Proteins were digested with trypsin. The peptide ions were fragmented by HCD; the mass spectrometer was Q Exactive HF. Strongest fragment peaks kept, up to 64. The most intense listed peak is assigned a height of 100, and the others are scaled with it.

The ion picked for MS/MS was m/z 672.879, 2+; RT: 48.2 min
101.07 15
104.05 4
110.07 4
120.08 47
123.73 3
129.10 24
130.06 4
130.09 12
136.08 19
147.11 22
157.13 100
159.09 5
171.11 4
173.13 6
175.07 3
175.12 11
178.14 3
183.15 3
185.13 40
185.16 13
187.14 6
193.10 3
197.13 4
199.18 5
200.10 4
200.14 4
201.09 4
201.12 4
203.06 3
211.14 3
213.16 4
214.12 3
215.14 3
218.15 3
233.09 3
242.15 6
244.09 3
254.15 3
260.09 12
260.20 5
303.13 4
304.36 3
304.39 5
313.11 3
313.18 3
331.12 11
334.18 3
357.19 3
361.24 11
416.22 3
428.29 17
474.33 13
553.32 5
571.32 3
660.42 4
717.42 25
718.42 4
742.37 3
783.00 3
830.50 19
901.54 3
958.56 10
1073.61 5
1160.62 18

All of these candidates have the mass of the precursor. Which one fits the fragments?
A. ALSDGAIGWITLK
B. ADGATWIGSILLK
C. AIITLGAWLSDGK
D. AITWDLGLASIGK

A
Matching the b and y ions to the spectrum gives 11 for A, 3 for B, 3 for C and 3 for D.

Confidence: 0.99
Ions assigned:
m/z 157.13: a2
m/z 185.13: b2
m/z 717.42: y6
m/z 129.10: y1-H2O
m/z 147.11: y1
m/z 830.50: y7
m/z 1160.62: y11
m/z 474.33: y4
m/z 130.09: y1-NH3
m/z 260.09: internal SDG
m/z 361.24: y3
m/z 331.12: internal SDGA
m/z 958.56: y9
m/z 187.14: internal IT-CO
m/z 242.15: internal GAI
m/z 173.13: internal LS-CO
m/z 159.09: immonium W
m/z 260.20: y2
m/z 1073.61: y10
m/z 171.11: internal IG
m/z 197.13: internal IT-H2O
m/z 201.12: internal LS
m/z 901.54: y8
m/z 203.06: internal SD
m/z 244.09: internal DGA
m/z 215.14: internal IT
m/z 175.07: internal SD-CO
m/z 254.15: b3-H2O